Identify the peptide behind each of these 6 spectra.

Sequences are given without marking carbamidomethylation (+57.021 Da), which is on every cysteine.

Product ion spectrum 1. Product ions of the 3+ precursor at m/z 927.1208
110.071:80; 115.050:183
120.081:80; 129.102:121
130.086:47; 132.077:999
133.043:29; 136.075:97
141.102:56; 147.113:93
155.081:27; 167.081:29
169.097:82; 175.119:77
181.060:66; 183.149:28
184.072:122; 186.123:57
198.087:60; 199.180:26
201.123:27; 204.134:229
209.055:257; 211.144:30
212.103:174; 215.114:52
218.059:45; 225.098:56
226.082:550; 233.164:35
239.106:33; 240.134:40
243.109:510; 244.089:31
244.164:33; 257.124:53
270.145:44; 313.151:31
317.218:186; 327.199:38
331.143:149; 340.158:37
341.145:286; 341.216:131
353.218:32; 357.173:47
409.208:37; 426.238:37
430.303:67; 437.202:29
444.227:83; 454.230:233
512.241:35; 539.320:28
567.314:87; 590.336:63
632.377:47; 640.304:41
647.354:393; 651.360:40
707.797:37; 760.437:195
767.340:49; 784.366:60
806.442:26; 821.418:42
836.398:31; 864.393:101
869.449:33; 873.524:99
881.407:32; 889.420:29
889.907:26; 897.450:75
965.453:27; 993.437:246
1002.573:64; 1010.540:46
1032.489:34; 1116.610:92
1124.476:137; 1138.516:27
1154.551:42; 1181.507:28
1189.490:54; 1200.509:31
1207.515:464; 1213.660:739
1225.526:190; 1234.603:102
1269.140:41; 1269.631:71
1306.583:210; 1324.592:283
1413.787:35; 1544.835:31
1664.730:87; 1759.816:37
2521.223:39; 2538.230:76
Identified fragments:
* 147.113 = y1 +K
* 204.134 = y2 +G
* 317.218 = y3 +I
* 430.303 = y4 +I
* 590.336 = y5 +C
* 647.354 = y6 +G
* 760.437 = y7 +I
* 873.524 = y8 +L
* 1002.573 = y9 +E
* 1116.610 = y10 +N
* 1213.660 = y11 +P
* 1413.787 = y13 +TV
* 1544.835 = y14 +M
* 1269.140 = y23++
* 243.109 = b2 +NQ
* 340.158 = b3 +P
* 512.241 = b5 +AT
* 129.102 = y1-H2O
* 130.086 = y1-NH3
* 186.123 = y2-H2O
* 897.450 = y16-NH3++
* 225.098 = b2-H2O
* 226.082 = b2-NH3
* 864.393 = b8-H2O
* 215.114 = a2
* 270.145 = int(PAT)
* 331.143 = int(IGC)
* 341.145 = int(PNE)
* 444.227 = int(LIGC)
* 454.230 = int(PNEL)
* 567.314 = int(PNELI)
* 640.304 = int(PATNQQ)
* 110.071 = Imm-H
* 133.043 = Imm-C(cam)
* 1269.631 = y23++ isotope
Sequences that fit:
- NQPATNQQSHEMTVPNELIGCIIGK	0.99
Matched intensity: 47%

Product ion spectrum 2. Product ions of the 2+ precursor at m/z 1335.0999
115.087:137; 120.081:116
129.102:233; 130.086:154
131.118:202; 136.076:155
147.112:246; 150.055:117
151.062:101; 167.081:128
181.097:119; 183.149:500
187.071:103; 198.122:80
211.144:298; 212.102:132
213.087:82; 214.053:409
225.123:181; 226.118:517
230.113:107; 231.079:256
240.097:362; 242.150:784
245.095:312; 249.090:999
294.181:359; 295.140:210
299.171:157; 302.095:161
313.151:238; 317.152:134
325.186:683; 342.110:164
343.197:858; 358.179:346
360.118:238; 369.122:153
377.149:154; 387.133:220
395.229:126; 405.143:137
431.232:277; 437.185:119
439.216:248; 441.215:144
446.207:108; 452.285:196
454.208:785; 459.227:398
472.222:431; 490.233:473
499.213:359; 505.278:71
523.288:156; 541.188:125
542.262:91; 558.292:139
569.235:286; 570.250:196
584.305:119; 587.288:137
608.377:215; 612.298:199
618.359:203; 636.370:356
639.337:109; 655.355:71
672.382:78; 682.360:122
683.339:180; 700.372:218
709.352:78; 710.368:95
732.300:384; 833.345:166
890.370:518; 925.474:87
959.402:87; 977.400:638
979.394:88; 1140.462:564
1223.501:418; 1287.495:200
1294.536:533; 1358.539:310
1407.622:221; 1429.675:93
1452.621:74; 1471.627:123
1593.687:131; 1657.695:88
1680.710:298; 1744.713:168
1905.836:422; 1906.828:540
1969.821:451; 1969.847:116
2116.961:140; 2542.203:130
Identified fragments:
* 147.112 = y1 +K
* 294.181 = y2 +F
* 454.208 = y3 +C
* 569.235 = y4 +D
* 732.300 = y5 +Y
* 833.345 = y6 +T
* 890.370 = y7 +G
* 977.400 = y8 +S
* 1140.462 = y9 +Y
* 1287.495 = y10 +M[Oxidation]
* 1358.539 = y11 +A
* 1471.627 = y12 +I
* 1657.695 = y14 +GE
* 1744.713 = y15 +S
* 1969.821 = y17 +PQ
* 242.150 = b2 +LQ
* 343.197 = b3 +T
* 490.233 = b4 +M[Oxidation]
* 587.288 = b5 +P
* 700.372 = b6 +L
* 925.474 = b8 +PQ
* 129.102 = y1-H2O
* 130.086 = y1-NH3
* 437.185 = y3-NH3
* 959.402 = y8-H2O
* 1223.501 = y10-CH4SO
* 1294.536 = y11-CH4SO
* 1407.622 = y12-CH4SO
* 1593.687 = y14-CH4SO
* 1680.710 = y15-CH4SO
* 1905.836 = y17-CH4SO
* 225.123 = b2-NH3
* 325.186 = b3-H2O
* 472.222 = b4-H2O
* 523.288 = b5-CH4SO
* 570.250 = b5-NH3
* 636.370 = b6-CH4SO
* 682.360 = b6-H2O
* 683.339 = b6-NH3
* 183.149 = int(PL-CO)
* 187.071 = int(GE)
* 198.122 = int(PQ-CO)
* 211.144 = int(PL)
* 212.102 = int(QT-H2O)
* 226.118 = int(PQ)
* 230.113 = int(QT)
* 231.079 = int(TM[Oxidation]-H2O)
* 245.095 = int(M[Oxidation]P)
* 249.090 = int(TM[Oxidation])
* 295.140 = int(PQS-H2O)
* 313.151 = int(PQS)
* 358.179 = int(M[Oxidation]PL)
* 377.149 = int(QTM[Oxidation])
* 459.227 = int(TM[Oxidation]PL)
* 499.213 = int(PQSGE)
* 612.298 = int(PQSGEI)
* 120.081 = Imm-F
* 136.076 = Imm-Y
* 1906.828 = y17-CH4SO isotope
Sequences that fit:
- LQTM[Oxidation]PLPQSGEIAM[Oxidation]YSGTYDCFK	0.99
Matched intensity: 75%

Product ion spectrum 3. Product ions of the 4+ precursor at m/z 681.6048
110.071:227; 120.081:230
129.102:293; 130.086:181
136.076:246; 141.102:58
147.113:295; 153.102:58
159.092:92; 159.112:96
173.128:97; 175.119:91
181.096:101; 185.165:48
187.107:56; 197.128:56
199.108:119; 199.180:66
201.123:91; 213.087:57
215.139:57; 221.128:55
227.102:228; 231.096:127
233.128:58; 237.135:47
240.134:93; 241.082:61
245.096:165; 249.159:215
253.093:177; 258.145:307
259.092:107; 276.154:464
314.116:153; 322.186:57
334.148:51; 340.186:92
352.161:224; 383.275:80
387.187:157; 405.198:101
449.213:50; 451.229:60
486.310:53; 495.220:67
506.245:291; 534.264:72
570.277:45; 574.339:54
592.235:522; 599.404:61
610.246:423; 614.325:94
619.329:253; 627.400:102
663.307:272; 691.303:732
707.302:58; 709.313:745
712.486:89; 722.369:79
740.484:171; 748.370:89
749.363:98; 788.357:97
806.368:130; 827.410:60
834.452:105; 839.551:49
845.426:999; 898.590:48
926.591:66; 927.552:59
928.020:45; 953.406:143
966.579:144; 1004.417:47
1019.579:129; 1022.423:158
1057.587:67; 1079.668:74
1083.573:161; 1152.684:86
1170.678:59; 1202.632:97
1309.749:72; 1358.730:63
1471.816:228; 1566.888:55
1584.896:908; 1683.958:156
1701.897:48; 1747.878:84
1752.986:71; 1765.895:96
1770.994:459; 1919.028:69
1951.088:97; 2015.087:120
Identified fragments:
* 147.113 = y1 +K
* 276.154 = y2 +E
* 405.198 = y3 +E
* 506.245 = y4 +T
* 619.329 = y5 +L
* 748.370 = y6 +E
* 845.426 = y7 +P
* 1202.632 = y10 +PFI
* 1358.730 = y11 +R
* 1471.816 = y12 +I
* 1584.896 = y13 +I
* 1683.958 = y14 +V
* 1770.994 = y15 +S
* 2015.087 = y17 +PM[Oxidation]
* 1057.587 = y18++ +V
* 259.092 = b2 +EE
* 495.220 = b4 +VH
* 610.246 = b5 +D
* 709.313 = b6 +V
* 806.368 = b7 +P
* 953.406 = b8 +M[Oxidation]
* 1765.895 = b15
* 129.102 = y1-H2O
* 130.086 = y1-NH3
* 258.145 = y2-H2O
* 387.187 = y3-H2O
* 827.410 = y7-H2O
* 1566.888 = y13-H2O
* 1752.986 = y15-H2O
* 1951.088 = y17-CH4SO
* 241.082 = b2-H2O
* 592.235 = b5-H2O
* 691.303 = b6-H2O
* 788.357 = b7-H2O
* 1022.423 = b9-H2O
* 1701.897 = b15-CH4SO
* 1747.878 = b15-H2O
* 231.096 = a2
* 159.112 = int(SV-CO)
* 187.107 = int(SV)
* 197.128 = int(VP)
* 199.108 = int(PE-CO)
* 215.139 = int(LT)
* 227.102 = int(PE)
* 237.135 = int(VH)
* 245.096 = int(PM[Oxidation])
* 253.093 = int(HD)
* 340.186 = int(IPE)
* 352.161 = int(VHD)
* 383.275 = int(IIR)
* 449.213 = int(HDVP)
* 451.229 = int(VHDV)
* 570.277 = int(PELTE)
* 110.071 = Imm-H
* 120.081 = Imm-F
Sequences that fit:
- EEVHDVPM[Oxidation]SVIIRPFIPELTEEK	0.99
Matched intensity: 73%

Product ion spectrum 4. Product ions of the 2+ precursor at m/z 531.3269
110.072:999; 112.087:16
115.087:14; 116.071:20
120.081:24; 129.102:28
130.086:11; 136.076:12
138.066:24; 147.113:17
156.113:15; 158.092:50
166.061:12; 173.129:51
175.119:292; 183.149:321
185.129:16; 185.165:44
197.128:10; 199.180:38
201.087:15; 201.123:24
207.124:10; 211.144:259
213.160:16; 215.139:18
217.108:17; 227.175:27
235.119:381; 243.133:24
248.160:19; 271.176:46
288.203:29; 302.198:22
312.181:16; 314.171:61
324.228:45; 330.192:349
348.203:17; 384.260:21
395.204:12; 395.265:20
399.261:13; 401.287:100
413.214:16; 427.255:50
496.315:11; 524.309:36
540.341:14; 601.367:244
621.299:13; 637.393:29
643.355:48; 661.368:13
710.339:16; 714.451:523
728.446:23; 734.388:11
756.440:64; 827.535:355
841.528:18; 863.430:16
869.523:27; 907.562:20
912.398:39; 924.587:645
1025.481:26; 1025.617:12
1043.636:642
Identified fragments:
* 175.119 = y1 +R
* 288.203 = y2 +L
* 401.287 = y3 +L
* 601.367 = y5 +AE
* 714.451 = y6 +I
* 827.535 = y7 +L
* 924.587 = y8 +P
* 235.119 = b2 +HP
* 348.203 = b3 +L
* 661.368 = b6 +IAE
* 158.092 = y1-NH3
* 271.176 = y2-NH3
* 384.260 = y3-NH3
* 907.562 = y8-NH3
* 217.108 = b2-H2O
* 330.192 = b3-H2O
* 643.355 = b6-H2O
* 756.440 = b7-H2O
* 869.523 = b8-H2O
* 207.124 = a2
* 183.149 = int(PL-CO)
* 185.129 = int(IA)
* 199.180 = int(LI-CO)
* 201.087 = int(AE)
* 211.144 = int(PL)
* 215.139 = int(EL-CO)
* 227.175 = int(LI)
* 243.133 = int(EL)
* 314.171 = int(IAE)
* 324.228 = int(PLI)
* 395.265 = int(PLIA)
* 427.255 = int(LIAE)
* 524.309 = int(PLIAE)
* 637.393 = int(PLIAEL)
* 110.072 = Imm-H
* 112.087 = Imm-R-NH3
Sequences that fit:
- HPLIAELLR	0.99
Matched intensity: 81%

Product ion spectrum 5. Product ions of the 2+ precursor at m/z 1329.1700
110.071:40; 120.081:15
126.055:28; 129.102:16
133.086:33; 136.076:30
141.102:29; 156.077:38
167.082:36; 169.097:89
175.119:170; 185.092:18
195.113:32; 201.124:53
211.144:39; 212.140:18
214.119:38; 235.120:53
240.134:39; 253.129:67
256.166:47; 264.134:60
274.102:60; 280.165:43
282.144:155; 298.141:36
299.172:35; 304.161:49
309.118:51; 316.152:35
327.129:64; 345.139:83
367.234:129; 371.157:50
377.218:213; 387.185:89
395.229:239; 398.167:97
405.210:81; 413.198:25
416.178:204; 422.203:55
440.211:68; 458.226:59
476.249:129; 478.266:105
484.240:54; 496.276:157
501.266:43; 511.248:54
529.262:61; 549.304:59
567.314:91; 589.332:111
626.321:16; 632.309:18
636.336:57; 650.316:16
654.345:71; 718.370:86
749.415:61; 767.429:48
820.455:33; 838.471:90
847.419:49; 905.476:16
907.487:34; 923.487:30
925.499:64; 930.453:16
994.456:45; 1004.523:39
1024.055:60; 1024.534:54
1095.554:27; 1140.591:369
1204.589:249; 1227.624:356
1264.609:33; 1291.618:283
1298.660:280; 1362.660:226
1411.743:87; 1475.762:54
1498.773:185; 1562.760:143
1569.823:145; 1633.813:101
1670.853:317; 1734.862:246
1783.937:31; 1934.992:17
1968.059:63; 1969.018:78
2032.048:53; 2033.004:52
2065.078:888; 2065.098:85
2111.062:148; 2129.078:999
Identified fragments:
* 175.119 = y1 +R
* 304.161 = y2 +E
* 405.210 = y3 +T
* 476.249 = y4 +A
* 589.332 = y5 +I
* 718.370 = y6 +E
* 847.419 = y7 +E
* 994.456 = y8 +M[Oxidation]
* 1204.589 = y10 +PI
* 1291.618 = y11 +S
* 1362.660 = y12 +A
* 1475.762 = y13 +L
* 1562.760 = y14 +S
* 1633.813 = y15 +A
* 1734.862 = y16 +T
* 1934.992 = y18 +SI
* 2032.048 = y19 +P
* 2129.078 = y20 +P
* 256.166 = b3 +AAI
* 458.226 = b5 +SD
* 529.262 = b6 +A
* 626.321 = b7 +P
* 923.487 = b10 +PSI
* 1024.534 = b11 +T
* 1095.554 = b12 +A
* 930.453 = y8-CH4SO
* 1140.591 = y10-CH4SO
* 1227.624 = y11-CH4SO
* 1298.660 = y12-CH4SO
* 1411.743 = y13-CH4SO
* 1498.773 = y14-CH4SO
* 1569.823 = y15-CH4SO
* 1670.853 = y16-CH4SO
* 1783.937 = y17-CH4SO
* 2065.078 = y20-CH4SO
* 2111.062 = y20-H2O
* 440.211 = b5-H2O
* 511.248 = b6-H2O
* 905.476 = b10-H2O
* 501.266 = a6
* 264.134 = int(PPS-H2O)
* 274.102 = int(SDA)
* 282.144 = int(PPS)
* 298.141 = int(ISD-H2O)
* 316.152 = int(ISD)
* 371.157 = int(SDAP)
* 387.185 = int(AISD)
* 395.229 = int(PPSI)
* 496.276 = int(PPSIT)
* 567.314 = int(PPSITA)
Sequences that fit:
- AAISDAPPSITASLASPIM[Oxidation]EEIATER	0.99
Matched intensity: 72%

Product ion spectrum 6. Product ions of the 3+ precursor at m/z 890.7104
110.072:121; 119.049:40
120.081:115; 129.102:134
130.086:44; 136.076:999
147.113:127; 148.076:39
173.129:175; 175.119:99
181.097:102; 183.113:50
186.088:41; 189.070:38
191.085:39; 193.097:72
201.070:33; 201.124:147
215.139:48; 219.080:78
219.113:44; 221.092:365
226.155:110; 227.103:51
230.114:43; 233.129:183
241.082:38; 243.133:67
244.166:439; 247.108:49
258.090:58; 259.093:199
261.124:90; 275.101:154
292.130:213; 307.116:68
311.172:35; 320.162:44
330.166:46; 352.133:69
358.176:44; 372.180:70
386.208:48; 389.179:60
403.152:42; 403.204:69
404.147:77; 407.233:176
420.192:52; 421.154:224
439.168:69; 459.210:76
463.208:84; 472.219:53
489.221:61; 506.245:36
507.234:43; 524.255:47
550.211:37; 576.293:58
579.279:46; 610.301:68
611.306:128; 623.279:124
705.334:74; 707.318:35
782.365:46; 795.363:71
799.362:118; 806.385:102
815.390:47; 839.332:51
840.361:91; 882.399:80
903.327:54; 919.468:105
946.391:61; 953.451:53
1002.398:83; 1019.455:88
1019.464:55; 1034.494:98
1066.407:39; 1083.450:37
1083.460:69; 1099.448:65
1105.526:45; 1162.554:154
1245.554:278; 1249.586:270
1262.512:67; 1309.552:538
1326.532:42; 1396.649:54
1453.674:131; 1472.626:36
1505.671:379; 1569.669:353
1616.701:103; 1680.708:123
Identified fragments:
* 147.113 = y1 +K
* 244.166 = y2 +P
* 407.233 = y3 +Y
* 579.279 = y5 +GD
* 799.362 = y7 +GY
* 946.391 = y8 +M[Oxidation]
* 1083.460 = y9 +H
* 1309.552 = y11 +PE
* 1472.626 = y12 +Y
* 1569.669 = y13 +P
* 221.092 = b2 +YG
* 352.133 = b3 +M
* 439.168 = b4 +S
* 1262.512 = b21++
* 129.102 = y1-H2O
* 130.086 = y1-NH3
* 226.155 = y2-H2O
* 882.399 = y8-CH4SO
* 1019.455 = y9-CH4SO
* 1245.554 = y11-CH4SO
* 1505.671 = y13-CH4SO
* 1680.708 = y14-NH3
* 840.361 = y14-H2O++
* 421.154 = b4-H2O
* 1083.450 = b9-H2O
* 193.097 = a2
* 330.166 = int(SIE)
* 358.176 = int(PYP)
* 372.180 = int(IEE)
* 389.179 = int(YQP)
* 459.210 = int(SIEE)
* 550.211 = int(EEYQ)
* 110.072 = Imm-H
* 136.076 = Imm-Y
Sequences that fit:
- YGMSIEEYQPYPEHM[Oxidation]GYGDYPK	0.99
Matched intensity: 52%

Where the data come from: The study's record names Spodoptera frugiperda and Trichoplusia ni. Digest: trypsin. Fragment m/z values are singly charged equivalents where a charge could be assigned, and as recorded otherwise.